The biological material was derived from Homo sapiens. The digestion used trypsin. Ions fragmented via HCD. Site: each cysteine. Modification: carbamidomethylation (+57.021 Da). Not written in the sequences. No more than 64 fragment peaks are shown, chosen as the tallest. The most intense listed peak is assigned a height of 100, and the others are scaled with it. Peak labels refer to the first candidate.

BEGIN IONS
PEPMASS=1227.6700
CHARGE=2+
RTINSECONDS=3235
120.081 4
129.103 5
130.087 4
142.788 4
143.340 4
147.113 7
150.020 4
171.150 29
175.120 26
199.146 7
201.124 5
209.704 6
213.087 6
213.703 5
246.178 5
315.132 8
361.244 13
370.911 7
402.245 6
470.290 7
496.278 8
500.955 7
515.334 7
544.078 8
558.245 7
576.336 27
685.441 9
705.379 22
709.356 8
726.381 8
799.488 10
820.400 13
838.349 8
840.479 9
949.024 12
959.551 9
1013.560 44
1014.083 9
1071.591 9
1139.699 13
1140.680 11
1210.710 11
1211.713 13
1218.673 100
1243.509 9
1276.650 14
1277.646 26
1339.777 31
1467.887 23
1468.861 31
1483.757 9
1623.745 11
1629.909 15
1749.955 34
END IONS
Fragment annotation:
175.120  y1
402.245  y3
515.334  y4
685.441  y6
799.488  y7
1139.699  y10
1339.777  y12
1467.887  y13
1013.560  y18²⁺
558.245  b5
1218.673  precursor-H2O²⁺
315.132  internal-EAN
Shortlist: {"ELADESQTLKEANLLNAVIVQR": "99%"}
PTMs: none | Monoisotopic mass: 2453.3126 Da | Share of listed intensity explained: 38% | Organism: Homo sapiens | Residues whose order the peaks leave open: E1-D4, S6-L9, E11-A12, N13-L15, A17-V18, V20-Q21